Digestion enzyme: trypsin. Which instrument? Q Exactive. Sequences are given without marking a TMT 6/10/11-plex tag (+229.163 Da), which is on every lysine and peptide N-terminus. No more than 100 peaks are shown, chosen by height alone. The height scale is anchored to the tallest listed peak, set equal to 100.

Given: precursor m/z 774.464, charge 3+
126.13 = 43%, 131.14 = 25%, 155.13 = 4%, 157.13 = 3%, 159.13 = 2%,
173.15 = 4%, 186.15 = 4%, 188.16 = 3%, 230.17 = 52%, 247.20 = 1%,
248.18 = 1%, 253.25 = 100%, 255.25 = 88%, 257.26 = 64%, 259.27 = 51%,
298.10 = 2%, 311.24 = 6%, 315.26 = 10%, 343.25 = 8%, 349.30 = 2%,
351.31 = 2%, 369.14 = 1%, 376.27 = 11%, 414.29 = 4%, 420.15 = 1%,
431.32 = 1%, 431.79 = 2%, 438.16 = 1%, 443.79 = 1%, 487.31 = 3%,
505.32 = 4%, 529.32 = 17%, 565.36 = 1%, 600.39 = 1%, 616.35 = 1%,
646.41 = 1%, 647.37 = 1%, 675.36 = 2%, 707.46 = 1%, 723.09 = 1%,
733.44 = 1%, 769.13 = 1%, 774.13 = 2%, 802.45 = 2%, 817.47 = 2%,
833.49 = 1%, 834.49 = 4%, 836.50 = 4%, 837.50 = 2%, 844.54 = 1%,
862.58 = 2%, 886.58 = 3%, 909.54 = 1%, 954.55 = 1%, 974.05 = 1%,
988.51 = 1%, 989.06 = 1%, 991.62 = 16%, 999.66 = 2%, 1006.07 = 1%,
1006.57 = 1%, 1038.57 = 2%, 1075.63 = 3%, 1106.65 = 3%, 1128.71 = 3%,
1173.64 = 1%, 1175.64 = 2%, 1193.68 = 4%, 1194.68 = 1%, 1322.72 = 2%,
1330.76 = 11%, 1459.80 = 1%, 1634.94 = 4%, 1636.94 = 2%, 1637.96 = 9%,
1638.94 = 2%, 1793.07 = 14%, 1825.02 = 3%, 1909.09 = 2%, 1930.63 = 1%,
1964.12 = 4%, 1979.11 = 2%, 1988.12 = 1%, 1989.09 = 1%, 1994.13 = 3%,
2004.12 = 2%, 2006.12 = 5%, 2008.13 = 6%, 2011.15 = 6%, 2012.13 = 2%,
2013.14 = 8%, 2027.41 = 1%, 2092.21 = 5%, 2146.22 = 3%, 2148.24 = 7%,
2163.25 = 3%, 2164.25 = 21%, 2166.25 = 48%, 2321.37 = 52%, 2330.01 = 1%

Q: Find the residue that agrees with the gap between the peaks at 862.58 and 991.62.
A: The residue mass of glutamate (E) is 129.04, which matches the gap of 129.04.

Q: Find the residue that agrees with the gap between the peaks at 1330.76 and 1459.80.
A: Gap 129.04: glutamate (E), residue mass 129.04.

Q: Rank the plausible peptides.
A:
#1 LADKLESDEKEK	0.99

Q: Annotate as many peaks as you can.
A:
tag reporter	126.13
tag reporter	131.14
cleaved tag	230.17
a1	315.26
b1	343.25
y1	376.27
b2	414.29
y3++	431.79
b4++	443.79
y2-H2O	487.31
y2	505.32
b3	529.32
y3	862.58
b4	886.58
y10++	954.55
y4	991.62
b5	999.66
y5	1106.65
b6	1128.71
y6	1193.68
y6 iso1	1194.68
y7	1322.72
b8	1330.76
b9	1459.80
y9	1793.07
y11	1979.11
parent	2321.37

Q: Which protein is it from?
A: Luminal-binding protein 4 (KIW84_070677, A0A9D4ZUW7, Pisum sativum), residues 650 to 661; the same sequence is also encoded elsewhere (other genes: 1).

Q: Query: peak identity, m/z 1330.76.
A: m/z 1330.76 is b8: the first 8 residues (LADKLESD), charge 1+.